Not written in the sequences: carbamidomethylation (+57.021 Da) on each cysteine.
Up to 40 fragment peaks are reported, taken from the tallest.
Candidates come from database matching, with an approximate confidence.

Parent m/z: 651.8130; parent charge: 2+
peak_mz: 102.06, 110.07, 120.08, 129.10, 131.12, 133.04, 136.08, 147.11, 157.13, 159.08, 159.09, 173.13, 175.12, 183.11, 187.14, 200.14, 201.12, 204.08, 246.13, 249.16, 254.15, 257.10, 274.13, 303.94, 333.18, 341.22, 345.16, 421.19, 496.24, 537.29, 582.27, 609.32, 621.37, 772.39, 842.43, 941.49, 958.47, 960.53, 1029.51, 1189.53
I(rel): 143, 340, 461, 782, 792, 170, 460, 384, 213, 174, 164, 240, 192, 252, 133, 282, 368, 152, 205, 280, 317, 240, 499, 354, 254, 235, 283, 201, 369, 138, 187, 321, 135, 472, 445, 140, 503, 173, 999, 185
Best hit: LCAWYLYGEK
Probability: 99%
PTMs: only the fixed ones | Chemical formula: C62H87N13O16S | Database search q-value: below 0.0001 | Measured neutral mass: 1301.611 Da | Order not shown by the fragments: G8-E9
Interpreted peaks: 1029.51 y8+ | 129.10 y1-H2O+ | 958.47 y7+ | 274.13 b2+ | 772.39 y6+ | 136.08 Y immonium | 147.11 y1+ | 496.24 y4+ | 609.32 y5+ | 345.16 b3+ | 333.18 y3+ | 246.13 a2+ | 421.19 int. AWY | 1189.53 y9+ | 133.04 C(cam) immonium | 159.09 W immonium | 102.06 E immonium

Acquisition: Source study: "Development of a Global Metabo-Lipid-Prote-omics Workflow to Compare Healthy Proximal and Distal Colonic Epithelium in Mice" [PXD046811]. Taxonomy: Mus musculus. The sample: genotype: wild type; health: healthy. Proteolytic enzyme: trypsin. Spectra from Q Exactive HF-X, fragmentation method HCD.